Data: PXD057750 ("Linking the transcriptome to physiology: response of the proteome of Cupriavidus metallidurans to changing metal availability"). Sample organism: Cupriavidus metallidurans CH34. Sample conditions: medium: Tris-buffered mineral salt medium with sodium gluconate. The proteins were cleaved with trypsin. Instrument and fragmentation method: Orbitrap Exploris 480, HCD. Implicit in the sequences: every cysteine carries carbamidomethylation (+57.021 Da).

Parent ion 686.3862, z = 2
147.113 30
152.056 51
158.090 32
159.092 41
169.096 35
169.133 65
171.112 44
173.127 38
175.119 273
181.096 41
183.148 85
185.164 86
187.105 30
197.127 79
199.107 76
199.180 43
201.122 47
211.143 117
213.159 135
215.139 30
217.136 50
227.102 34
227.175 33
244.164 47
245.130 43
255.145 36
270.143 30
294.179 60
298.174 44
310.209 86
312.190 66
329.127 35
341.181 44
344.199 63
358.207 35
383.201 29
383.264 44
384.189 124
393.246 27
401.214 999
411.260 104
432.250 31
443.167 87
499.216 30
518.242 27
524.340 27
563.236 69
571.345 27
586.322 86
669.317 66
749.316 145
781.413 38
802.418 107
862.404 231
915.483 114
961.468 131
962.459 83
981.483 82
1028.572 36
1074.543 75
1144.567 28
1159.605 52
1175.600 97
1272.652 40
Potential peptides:
- LVMLLTDSPNIR - 0.99
Chemical formula: C60H106N16O18S; Calculated mass: 1370.7592 Da; Explained intensity: 19%; Bond coverage: 6 of 11; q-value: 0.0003; Protein match: Lysine--tRNA ligase (lysS, Q1LPK6); Residues: 492-503; Measured neutral mass: 1370.758 Da; Order taken from the database: L1-V2, T6-D7, S8-I11
Explained peaks: [(158.090, "y1-NH3"), (175.119, "y1"), (185.164, "a2"), (213.159, "b2"), (344.199, "b3"), (586.322, "y5"), (802.418, "y7"), (915.483, "y8"), (1028.572, "y9"), (1159.605, "y10")]
Apparently also in the isolation window: VPTLVIWGESDR/2 at m/z 686.37, with b2 197.127, b3 298.174, b4 411.260, y6 749.316, y7 862.404, y8 961.468, y10 1175.600, y11 1272.652